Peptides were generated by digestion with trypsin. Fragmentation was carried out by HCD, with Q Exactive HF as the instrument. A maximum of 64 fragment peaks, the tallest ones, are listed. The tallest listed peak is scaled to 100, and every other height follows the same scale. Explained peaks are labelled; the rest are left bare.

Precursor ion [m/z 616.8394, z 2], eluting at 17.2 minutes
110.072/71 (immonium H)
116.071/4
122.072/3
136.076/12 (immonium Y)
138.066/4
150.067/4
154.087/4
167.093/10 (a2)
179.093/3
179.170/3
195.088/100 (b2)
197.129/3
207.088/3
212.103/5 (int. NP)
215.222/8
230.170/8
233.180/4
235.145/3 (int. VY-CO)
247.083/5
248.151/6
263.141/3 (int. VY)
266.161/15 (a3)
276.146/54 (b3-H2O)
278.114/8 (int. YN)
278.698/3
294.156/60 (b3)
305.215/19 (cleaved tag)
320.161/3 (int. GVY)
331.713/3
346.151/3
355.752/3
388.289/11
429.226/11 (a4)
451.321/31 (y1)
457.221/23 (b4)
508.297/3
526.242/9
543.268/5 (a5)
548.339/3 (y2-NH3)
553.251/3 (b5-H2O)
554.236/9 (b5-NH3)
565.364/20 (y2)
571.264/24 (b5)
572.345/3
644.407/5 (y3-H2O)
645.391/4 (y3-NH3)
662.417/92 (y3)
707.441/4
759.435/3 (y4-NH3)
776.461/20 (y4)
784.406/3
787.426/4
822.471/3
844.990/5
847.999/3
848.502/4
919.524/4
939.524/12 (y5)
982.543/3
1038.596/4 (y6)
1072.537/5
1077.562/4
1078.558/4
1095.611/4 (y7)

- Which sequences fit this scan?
  HGVYNPNK[TMTpro], very strong

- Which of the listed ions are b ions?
  b2, b3, b4 and b5.